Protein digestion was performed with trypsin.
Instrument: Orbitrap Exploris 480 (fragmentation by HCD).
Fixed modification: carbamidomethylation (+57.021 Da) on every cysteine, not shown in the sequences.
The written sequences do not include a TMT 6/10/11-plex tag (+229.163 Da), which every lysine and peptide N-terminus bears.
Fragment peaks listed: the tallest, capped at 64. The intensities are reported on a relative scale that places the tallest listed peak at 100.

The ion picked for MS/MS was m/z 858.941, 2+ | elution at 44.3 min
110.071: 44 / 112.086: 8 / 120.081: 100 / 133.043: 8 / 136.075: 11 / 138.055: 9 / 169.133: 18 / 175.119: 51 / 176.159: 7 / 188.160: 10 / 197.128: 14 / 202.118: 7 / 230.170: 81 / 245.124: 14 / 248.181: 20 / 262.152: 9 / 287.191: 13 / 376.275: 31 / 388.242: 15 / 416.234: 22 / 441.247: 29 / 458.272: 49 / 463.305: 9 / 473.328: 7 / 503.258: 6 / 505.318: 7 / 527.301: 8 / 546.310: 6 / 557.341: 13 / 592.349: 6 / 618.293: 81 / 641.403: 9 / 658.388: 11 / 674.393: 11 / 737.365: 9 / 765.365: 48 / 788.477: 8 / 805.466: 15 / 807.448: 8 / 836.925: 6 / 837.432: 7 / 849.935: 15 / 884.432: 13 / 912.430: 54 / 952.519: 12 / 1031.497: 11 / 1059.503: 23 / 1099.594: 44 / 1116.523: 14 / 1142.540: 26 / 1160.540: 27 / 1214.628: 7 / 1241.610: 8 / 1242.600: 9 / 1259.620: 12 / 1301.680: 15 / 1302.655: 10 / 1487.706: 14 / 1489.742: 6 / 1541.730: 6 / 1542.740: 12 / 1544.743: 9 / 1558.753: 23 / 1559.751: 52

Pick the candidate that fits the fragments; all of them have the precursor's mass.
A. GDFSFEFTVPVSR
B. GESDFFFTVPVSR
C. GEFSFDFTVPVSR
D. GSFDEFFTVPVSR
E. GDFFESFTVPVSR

GESDFFFTVPVSR, labeled B. Count the b and y ions that match: 12 for A, 19 for B, 13 for C, 14 for D and 12 for E.

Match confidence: firm, 99%
Peak assignments: 120.081: imm(F), 618.293: b4, 230.170: tag ion, 912.430: b6, 175.119: y1, 458.272: y4, 765.365: b5, 1099.594: y9, 441.247: y4-17, 1160.540: b8, 1142.540: b8-18, 1059.503: b7, 416.234: b2, 169.133: VP-28 internal, 805.466: y7, 388.242: a2, 849.935: precursor-18^2+, 245.124: y2-17, 197.128: VP internal, 557.341: y5, 884.432: a6, 287.191: b1, 952.519: y8, 1542.740: b12, 1259.620: b9, 1031.497: a7, 658.388: y6, 262.152: y2, 737.365: a5, 112.086: imm(R-17), 1241.610: b9-18, 1214.628: y10, 503.258: b3